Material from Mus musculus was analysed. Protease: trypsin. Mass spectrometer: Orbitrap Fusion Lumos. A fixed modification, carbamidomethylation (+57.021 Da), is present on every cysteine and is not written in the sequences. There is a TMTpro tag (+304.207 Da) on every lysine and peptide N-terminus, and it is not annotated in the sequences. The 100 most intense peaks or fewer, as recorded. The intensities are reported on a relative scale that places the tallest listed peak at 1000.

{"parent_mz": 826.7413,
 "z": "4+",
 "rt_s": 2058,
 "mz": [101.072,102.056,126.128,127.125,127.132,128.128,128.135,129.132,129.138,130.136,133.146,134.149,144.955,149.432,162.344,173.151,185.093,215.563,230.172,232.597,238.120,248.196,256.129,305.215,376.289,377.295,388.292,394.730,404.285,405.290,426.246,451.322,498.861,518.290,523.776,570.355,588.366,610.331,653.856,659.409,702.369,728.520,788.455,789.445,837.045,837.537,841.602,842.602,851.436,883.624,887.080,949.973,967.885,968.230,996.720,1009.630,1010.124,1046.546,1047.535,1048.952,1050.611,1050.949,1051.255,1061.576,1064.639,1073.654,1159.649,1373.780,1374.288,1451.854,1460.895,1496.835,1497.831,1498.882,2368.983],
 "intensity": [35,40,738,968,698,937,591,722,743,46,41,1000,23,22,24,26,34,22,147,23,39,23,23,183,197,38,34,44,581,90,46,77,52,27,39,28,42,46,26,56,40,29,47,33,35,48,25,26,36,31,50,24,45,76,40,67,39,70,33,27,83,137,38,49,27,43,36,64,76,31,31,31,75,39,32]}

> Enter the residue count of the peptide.
Number of residues: 21.

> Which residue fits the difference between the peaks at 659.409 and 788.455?
They sit 129.046 apart, and that matches glutamate (E) (residue mass 129.043).

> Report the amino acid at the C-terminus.
Lysine [K].

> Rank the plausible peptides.
1. VPSAESGGGLQSSAVKEDLKK (confident, 99%)

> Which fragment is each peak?
101.07 Q immonium | 102.06 E immonium | 126.13 reporter ion | 127.13 reporter ion | 127.13 reporter ion | 128.13 reporter ion | 128.14 reporter ion | 129.13 reporter ion | 129.14 reporter ion | 130.14 reporter ion | 133.15 reporter ion | 134.15 reporter ion | 185.09 internal-PS | 238.12 internal-PSA-H2O | 256.13 internal-PSA | 305.22 whole tag | 376.29 a1 | 377.30 a1 13C | 404.29 b1 | 405.29 b1 13C | 451.32 y1 | 498.86 y3(2+) | 570.36 b3-H2O | 588.37 b3 | 659.41 b4 | 788.46 b5 | 837.05 y6(2+) | 883.62 y2 | 996.72 y3 | 1046.55 b9 | 1064.64 y11-NH3(2+) | 1159.65 b10

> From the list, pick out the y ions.
y1, y2, y3 and y6.

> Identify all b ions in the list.
b1, b3, b4, b5, b9 and b10.

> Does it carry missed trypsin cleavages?
Missed after K16 and K20; count 2.

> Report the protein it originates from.
MICOS complex subunit Mic25 (Chchd6, Q91VN4), residues 107 to 127.